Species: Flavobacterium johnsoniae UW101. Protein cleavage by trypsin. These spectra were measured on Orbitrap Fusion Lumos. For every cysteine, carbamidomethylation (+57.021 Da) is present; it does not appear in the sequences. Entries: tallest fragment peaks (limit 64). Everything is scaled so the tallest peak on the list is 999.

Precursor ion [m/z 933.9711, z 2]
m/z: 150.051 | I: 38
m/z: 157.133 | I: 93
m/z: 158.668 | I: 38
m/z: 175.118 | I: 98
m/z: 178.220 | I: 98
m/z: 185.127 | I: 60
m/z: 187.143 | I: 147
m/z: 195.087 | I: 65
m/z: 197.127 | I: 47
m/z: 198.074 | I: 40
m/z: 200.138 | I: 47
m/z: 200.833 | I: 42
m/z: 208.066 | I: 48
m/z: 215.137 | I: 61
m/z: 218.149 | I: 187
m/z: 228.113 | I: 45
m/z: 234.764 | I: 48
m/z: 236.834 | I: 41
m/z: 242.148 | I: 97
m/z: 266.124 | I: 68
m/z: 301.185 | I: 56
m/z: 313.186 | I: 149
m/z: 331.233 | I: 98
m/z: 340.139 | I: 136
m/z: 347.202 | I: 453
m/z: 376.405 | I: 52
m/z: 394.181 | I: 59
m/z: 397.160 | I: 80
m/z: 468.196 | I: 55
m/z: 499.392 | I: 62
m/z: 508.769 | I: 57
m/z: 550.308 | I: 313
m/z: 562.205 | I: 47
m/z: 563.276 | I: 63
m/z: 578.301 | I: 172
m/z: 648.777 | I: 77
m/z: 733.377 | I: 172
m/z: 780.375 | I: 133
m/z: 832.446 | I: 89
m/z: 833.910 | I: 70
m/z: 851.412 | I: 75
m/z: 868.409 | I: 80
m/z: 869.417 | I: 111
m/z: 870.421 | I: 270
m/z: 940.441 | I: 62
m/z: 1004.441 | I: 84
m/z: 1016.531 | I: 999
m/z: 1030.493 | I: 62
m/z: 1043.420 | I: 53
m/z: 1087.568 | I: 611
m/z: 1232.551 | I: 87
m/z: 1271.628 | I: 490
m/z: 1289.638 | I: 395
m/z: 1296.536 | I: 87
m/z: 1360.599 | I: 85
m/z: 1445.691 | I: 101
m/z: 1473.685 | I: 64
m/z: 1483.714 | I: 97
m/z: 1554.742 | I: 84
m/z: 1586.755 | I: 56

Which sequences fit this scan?
ALQAGHW[+15.9949]APSVGLTDATR (prob. 90%)

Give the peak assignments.
157.133 = a2 | 175.118 = y1 | 185.127 = b2 | 187.143 = int(LT-CO) | 195.087 = int(GH) | 197.127 = int(LT-H2O) | 215.137 = int(LT) | 242.148 = int(LQ) | 266.124 = int(AGH) | 313.186 = b3 | 340.139 = int(HW[+15.9949]) | 347.202 = y3 | 394.181 = int(QAGH) | 397.160 = int(GHW[+15.9949]) | 468.196 = int(AGHW[+15.9949]) | 508.769 = y10 2+ | 550.308 = a6 | 563.276 = y5 | 578.301 = b6 | 733.377 = y7 | 780.375 = b7 | 832.446 = y8 | 851.412 = b8 | 1016.531 = y10 | 1087.568 = y11 | 1271.628 = y12-H2O | 1289.638 = y12 | 1483.714 = y14

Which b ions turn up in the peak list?
b2, b3, b6, b7 and b8.

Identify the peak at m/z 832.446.
The peak at m/z 832.446 belongs to y8, i.e. the last 8 residues (VGLTDATR), charge 1+.

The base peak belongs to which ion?
The peak at m/z 1016.531 comes from y10, that is, the last 10 residues (PSVGLTDATR), charge 1+.

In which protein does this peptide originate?
Nicotinate-nucleotide--dimethylbenzimidazole phosphoribosyltransferase (cobT, A5FNU1), residues 30 to 47.